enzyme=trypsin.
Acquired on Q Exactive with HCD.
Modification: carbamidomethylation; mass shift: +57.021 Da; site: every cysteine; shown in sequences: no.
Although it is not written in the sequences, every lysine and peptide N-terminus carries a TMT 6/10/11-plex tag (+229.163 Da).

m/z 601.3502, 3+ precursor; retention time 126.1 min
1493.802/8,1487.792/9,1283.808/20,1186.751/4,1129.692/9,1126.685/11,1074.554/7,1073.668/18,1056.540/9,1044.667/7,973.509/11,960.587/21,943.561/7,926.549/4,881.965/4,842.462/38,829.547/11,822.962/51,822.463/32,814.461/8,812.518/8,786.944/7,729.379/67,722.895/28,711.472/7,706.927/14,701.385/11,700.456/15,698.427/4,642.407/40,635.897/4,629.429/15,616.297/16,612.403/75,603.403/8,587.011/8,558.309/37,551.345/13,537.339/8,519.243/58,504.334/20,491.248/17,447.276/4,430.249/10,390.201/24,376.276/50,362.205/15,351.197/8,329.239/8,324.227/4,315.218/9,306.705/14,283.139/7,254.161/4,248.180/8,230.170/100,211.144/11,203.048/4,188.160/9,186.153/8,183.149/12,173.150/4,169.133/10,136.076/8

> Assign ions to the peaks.
y_1 +K (376.276) | y_3 +PR (629.429) | y_3 2+ (315.218) | y_5 +TV (829.547) | y_6 +M (960.587) | y_7 +I (1073.668) | y_7 2+ (537.339) | y_8 +I (1186.751) | y_9 +P (1283.808) | y_9 2+ (642.407) | y_10 2+ +E (706.927) | b_1 +C (390.201) | b_2 +E (519.243) | b_3 +P (616.297) | b_4 +I (729.379) | b_5 +I (842.462) | b_6 +M (973.509) | b_7 +T (1074.554) | y_3-NH3 (612.403) | y_3-NH3 2+ (306.705) | y_4-NH3 (711.472) | y_5-NH3 (812.518) | y_6-NH3 (943.561) | b_7-H2O (1056.540) | a_1 (362.205) | a_2 (491.248) | a_4 (701.385) | int PI-CO (183.149) | int PI (211.144) | int PR (254.161) | int PII (324.227) | whole tag (230.170)

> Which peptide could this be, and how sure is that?
CEPIIMTVPRK
Assignment confidence: very strong

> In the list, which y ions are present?
y1, y3, y5, y6, y7, y8, y9 and y10.

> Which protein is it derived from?
Coronin-1C (CORO1C, Q9ULV4), residues 343 to 353 (other genes whose proteins hold it: 1).

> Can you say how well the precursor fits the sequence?
The calculated value is m/z 601.3526, and the resulting error is -4.0 ppm.